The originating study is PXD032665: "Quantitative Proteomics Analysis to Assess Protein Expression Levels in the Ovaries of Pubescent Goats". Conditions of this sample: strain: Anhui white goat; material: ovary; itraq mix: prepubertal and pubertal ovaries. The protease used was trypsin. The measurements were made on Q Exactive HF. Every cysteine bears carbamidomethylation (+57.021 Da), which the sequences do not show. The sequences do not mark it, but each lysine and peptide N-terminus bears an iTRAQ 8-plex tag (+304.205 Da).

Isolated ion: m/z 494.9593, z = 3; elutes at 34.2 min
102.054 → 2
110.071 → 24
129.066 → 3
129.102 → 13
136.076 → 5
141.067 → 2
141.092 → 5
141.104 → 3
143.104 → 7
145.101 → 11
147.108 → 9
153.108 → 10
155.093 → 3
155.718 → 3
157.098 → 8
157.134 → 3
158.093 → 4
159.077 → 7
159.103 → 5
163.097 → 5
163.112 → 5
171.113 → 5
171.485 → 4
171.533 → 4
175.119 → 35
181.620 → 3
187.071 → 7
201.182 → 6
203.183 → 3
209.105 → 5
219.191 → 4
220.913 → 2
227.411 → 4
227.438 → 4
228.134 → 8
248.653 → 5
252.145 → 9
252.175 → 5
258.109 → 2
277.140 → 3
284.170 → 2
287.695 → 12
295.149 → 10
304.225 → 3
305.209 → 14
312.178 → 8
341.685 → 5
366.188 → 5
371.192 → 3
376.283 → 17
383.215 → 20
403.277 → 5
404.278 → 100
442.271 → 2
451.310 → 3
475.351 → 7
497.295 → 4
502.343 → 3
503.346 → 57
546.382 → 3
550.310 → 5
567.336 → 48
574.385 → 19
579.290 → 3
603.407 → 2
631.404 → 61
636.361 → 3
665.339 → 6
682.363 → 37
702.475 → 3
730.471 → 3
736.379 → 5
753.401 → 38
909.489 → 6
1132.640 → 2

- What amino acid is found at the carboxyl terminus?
  Arginine (R).

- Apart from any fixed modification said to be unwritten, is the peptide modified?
  Yes. What should be reported: deamidation on N7.

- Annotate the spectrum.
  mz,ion
175.119,y1+
312.178,y2+
383.215,y3+
248.653,y4++
567.336,y5+
284.170,y5++
682.363,y6+
341.685,y6++
753.401,y7+
909.489,y9+
404.278,b1+
503.346,b2+
574.385,b3+
631.404,b4+
730.471,b5+
158.093,y1-NH3+
295.149,y2-NH3+
366.188,y3-NH3+
550.310,y5-NH3+
665.339,y6-NH3+
736.379,y7-NH3+
376.283,a1+
475.351,a2+
129.066,int AG
129.102,int GV-CO
157.098,int GV
159.077,int AN(deam)-CO
171.113,int VA
187.071,int AN(deam)
209.105,int AH
228.134,int VAG
258.109,int AN(deam)A
371.192,int AN(deam)AL
110.071,immonium H

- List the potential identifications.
  1. VVAGVAN(deam)ALAHR (prob. 0.99)

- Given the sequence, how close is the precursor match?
  The mass error is -4.1 ppm, as the calculated m/z is 494.9613.

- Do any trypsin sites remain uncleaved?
  None present.

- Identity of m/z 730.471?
  For m/z 730.471, the assignment is b5+: the first 5 residues (VVAGV), charge 1+.

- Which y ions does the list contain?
  y1, y2, y3, y4, y5, y6, y7 and y9.